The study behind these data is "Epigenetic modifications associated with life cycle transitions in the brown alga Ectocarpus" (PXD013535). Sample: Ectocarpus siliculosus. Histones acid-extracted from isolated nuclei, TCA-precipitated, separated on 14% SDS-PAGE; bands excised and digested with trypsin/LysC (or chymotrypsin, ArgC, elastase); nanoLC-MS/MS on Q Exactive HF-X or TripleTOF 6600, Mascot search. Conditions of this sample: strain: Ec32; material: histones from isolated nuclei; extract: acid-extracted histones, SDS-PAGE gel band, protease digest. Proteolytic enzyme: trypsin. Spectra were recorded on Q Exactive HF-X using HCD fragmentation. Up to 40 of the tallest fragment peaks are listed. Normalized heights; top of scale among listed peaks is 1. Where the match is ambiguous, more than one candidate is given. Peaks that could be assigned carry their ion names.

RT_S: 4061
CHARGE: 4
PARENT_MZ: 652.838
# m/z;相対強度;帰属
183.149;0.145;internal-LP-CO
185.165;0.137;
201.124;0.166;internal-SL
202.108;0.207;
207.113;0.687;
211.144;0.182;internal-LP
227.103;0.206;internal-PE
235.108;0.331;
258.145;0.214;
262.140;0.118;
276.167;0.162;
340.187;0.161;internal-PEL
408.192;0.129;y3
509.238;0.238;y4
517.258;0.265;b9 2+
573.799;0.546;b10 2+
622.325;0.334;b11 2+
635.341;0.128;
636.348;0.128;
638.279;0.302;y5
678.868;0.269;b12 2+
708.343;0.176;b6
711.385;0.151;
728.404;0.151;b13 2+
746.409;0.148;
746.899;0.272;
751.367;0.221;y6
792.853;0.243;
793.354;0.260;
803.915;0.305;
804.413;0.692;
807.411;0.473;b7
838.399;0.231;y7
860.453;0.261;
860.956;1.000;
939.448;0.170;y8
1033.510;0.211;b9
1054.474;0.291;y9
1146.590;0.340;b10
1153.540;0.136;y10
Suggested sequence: GHRVEEVPELPLVVDTSLETC(pam)SK, 0.75